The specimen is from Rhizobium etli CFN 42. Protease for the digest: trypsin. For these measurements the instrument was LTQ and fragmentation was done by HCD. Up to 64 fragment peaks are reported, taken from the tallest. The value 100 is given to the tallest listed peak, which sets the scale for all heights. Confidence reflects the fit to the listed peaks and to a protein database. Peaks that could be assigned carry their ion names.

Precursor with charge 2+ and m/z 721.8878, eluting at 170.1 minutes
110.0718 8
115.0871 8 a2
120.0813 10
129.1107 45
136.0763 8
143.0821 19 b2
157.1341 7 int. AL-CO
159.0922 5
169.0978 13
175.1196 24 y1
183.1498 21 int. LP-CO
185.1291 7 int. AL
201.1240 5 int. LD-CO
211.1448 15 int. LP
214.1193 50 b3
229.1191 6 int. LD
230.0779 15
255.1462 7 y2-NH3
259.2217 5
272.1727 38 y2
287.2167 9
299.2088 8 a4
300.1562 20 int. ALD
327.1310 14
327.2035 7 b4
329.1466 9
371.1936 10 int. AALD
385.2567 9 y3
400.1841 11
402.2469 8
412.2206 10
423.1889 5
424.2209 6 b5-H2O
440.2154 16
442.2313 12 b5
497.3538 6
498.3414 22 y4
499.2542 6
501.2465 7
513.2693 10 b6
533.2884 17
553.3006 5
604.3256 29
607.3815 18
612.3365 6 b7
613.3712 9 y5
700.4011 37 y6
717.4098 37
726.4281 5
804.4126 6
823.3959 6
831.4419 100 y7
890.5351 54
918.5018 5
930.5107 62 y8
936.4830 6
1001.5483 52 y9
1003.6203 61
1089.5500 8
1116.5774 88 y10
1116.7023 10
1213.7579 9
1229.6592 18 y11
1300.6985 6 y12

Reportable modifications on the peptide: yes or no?
The answer is no.

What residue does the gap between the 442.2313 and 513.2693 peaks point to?
Subtraction gives 71.0380, which matches the residue mass of alanine (A) (71.0371).

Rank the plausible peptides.
1. AAALDAVMSDLLPR	very high, 99%